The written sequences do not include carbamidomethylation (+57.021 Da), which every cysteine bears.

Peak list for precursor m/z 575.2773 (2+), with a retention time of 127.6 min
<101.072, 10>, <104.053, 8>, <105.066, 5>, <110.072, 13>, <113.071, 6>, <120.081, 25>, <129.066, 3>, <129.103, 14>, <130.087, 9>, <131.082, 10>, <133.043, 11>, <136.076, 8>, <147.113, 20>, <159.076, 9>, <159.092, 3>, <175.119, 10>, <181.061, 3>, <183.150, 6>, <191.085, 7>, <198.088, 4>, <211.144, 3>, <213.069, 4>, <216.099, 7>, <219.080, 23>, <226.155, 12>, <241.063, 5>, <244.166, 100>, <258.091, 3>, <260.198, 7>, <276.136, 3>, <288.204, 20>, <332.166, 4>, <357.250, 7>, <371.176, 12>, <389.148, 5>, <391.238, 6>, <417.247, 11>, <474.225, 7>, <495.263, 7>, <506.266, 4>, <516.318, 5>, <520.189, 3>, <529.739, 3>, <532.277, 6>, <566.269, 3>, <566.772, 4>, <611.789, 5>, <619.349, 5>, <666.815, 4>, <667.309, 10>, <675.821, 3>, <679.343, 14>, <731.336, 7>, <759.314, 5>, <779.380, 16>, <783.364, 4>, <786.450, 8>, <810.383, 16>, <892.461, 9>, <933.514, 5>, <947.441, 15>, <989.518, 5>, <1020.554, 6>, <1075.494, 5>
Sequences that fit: {"CPICLDMLK": 0.99}
Molecular formula: C48H84N12O14S3
Calculated monoisotopic mass: 1148.5392 Da
Mass error: +0.7 ppm
Intensity explained: 26%
Cleavages seen: 8 of 8
Peptide ends: one end was not made by the enzyme
Order not shown by the fragments: none
Peak identities:
147.11 y1
779.38 y6
129.10 y1-H2O
371.18 b3
133.04 a1
130.09 y1-NH3
892.46 y7
104.05 imm(M)
495.26 y8^2
260.20 y2
391.24 y3
989.52 y8
389.15 internal-CLD
619.35 y5
759.31 b6
566.77 precursor-H2O^2 iso1
506.27 y4
566.27 precursor-H2O^2
520.19 internal-CLDM
258.09 b2

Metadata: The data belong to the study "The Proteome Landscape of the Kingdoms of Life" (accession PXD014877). Conditions of this sample: organism: Gallus gallus; fraction: high-pH fraction 7. Protein cleavage by trypsin. Which instrument and fragmentation? Q Exactive and HCD.